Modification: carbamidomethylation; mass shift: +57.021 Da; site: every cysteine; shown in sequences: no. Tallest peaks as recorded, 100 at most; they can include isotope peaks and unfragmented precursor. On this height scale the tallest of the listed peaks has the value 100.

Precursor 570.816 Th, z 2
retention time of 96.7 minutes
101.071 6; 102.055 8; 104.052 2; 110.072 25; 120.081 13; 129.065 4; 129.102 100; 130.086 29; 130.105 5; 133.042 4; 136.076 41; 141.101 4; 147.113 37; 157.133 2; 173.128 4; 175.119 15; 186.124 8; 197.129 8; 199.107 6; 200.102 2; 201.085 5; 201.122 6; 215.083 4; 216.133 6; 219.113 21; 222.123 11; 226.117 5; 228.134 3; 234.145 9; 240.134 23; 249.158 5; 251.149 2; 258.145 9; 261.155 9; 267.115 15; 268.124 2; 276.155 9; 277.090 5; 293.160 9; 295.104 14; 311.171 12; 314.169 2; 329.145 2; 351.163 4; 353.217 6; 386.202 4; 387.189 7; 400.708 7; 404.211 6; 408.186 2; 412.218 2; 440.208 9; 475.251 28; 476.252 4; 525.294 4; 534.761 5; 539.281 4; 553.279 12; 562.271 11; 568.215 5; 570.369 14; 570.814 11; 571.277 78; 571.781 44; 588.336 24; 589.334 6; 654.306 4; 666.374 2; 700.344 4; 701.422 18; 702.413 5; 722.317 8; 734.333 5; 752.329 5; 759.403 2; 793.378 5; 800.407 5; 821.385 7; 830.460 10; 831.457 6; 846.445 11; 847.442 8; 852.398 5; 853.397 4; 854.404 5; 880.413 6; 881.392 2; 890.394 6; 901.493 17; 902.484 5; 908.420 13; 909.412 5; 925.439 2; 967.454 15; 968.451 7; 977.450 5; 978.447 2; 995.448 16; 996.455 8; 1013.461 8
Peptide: (pyro)-QKAELLAQEK [99%]
Modifications: cyclisation to pyroglutamate on the N-terminus; Theoretical neutral mass: 1139.6186 Da; Matched intensity: 40%; Organism: Homo sapiens; Order not shown by the fragments: Q1-K2
Explained peaks: imm. Q = 101.071 | imm. E = 102.055 | y1-H2O = 129.102 | y1-NH3 = 130.086 | y1-H2O M+1 = 130.105 | y1 = 147.113 | b2-H2O = 222.123 | b2 = 240.134 | y2-H2O = 258.145 | y2 = 276.155 | b3-H2O = 293.160 | b3 = 311.171 | internal AEL = 314.169 | internal AQE = 329.145 | y3-H2O = 386.202 | y3-NH3 = 387.189 | y3 = 404.211 | a4 = 412.218 | b4 = 440.208 | y4 = 475.251 | y4 M+1 = 476.252 | precursor 2+ = 570.814 | y5 = 588.336 | y5 M+1 = 589.334 | b6 = 666.374 | y6 = 701.422 | y7 = 830.460 | y7 M+1 = 831.457 | y8 = 901.493

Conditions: Material from Homo sapiens was analysed. The sample: material: ejaculated spermatozoa. Peptides were generated by digestion with trypsin. Which fragmentation method? HCD.